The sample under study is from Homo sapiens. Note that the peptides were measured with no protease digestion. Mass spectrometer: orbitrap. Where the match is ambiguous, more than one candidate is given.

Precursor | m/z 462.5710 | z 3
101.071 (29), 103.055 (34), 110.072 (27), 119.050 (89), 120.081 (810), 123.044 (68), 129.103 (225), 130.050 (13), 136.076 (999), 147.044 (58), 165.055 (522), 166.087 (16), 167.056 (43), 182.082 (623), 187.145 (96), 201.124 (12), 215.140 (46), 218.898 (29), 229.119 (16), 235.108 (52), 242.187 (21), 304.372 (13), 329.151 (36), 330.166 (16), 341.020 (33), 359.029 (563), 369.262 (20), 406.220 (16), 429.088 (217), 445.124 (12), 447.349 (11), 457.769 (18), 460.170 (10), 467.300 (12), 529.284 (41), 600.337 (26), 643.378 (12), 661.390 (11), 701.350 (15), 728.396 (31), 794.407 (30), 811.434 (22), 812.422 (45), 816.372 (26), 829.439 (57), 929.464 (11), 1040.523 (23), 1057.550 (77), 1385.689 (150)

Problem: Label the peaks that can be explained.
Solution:
182.082 → y(1)
329.151 → y(2)
242.187 → b(2)
600.337 → b(5)
728.396 → b(6)
829.439 → b(7)
1057.550 → b(9)
529.284 → b(9)++
467.300 → b(4)-H2O
811.434 → b(7)-H2O
812.422 → b(7)-NH3
406.220 → b(7)-H2O++
1040.523 → b(9)-NH3
187.145 → internal TL-CO
201.124 → internal LD-CO
215.140 → internal TL
229.119 → internal LD
330.166 → internal TLD
460.170 → internal DDQT
101.071 → imm(Q)
120.081 → imm(F)
136.076 → imm(Y)

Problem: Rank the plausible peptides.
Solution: KLKDDQTLDFY
Chance of being right: 0.99

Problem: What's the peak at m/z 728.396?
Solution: The ion b(6) accounts for m/z 728.396: the first 6 residues (KLKDDQ), charge 1+.

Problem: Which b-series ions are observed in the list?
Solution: b2, b5, b6, b7 and b9.